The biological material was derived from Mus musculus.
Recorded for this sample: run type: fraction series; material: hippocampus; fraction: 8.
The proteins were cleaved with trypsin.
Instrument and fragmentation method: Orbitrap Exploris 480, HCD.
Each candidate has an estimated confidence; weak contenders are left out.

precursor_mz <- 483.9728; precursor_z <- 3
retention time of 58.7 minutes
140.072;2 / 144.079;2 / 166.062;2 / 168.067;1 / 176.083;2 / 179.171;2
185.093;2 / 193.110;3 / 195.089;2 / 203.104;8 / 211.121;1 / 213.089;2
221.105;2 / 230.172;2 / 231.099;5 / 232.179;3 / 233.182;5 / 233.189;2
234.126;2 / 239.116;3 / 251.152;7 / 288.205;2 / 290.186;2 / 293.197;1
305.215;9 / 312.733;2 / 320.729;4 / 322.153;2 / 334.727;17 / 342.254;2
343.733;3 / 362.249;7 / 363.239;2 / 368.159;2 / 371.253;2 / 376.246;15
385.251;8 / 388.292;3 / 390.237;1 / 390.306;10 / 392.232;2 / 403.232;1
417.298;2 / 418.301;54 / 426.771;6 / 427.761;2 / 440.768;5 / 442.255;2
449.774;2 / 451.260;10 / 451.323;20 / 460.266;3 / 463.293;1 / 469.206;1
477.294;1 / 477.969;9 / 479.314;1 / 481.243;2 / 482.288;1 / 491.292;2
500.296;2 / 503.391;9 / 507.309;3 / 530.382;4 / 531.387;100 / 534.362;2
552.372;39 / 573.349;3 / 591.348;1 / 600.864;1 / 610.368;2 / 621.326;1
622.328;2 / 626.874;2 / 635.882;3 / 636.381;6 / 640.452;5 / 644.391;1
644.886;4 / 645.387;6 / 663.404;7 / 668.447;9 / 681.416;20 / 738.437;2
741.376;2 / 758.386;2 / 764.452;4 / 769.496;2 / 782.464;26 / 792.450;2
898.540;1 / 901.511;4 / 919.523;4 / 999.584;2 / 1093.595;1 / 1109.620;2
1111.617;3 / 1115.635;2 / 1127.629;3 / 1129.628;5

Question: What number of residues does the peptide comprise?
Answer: Peptide length = 7 residues.

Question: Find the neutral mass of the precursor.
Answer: 1448.897 Da; that is (m/z − 1.00728) times 3.

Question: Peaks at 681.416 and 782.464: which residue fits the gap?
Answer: It works out to 101.048, which fits threonine (T) (residue mass 101.048).

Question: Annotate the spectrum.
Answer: 203.104 = int(TE-CO); 211.121 = int(HT-CO); 213.089 = int(TE-H2O); 221.105 = int(HT-H2O); 231.099 = int(TE); 239.116 = int(HT); 251.152 = int(LH); 305.215 = whole tag; 334.727 = b3++; 368.159 = int(HTE); 376.246 = b4-H2O++; 385.251 = b4++; 390.306 = a1+; 418.301 = b1+; 440.768 = b5-H2O++; 449.774 = b5++; 451.260 = y5-H2O++; 451.323 = y1+; 460.266 = y5++; 469.206 = int(HTET); 477.969 = prec-H2O+++; 481.243 = int(LHTE); 491.292 = b6-H2O++; 500.296 = b6++; 503.391 = a2+; 531.387 = b2+; 534.362 = y2-H2O+; 552.372 = y2+; 640.452 = a3+; 663.404 = y3-H2O+; 668.447 = b3+; 681.416 = y3+; 764.452 = y4-H2O+; 769.496 = b4+; 782.464 = y4+; 898.540 = b5+; 901.511 = y5-H2O+; 919.523 = y5+; 999.584 = b6+

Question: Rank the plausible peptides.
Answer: [TMTpro]-LLHTETK[TMTpro], high, 99%

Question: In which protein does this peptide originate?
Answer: Disks large-associated protein 2 (Dlgap2, Q8BJ42), residues 878 to 884.

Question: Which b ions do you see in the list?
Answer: b1, b2, b3, b4, b5 and b6.

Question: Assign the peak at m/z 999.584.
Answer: Assignment for m/z 999.584: b6+, i.e. the first 6 residues (LLHTET), charge 1+.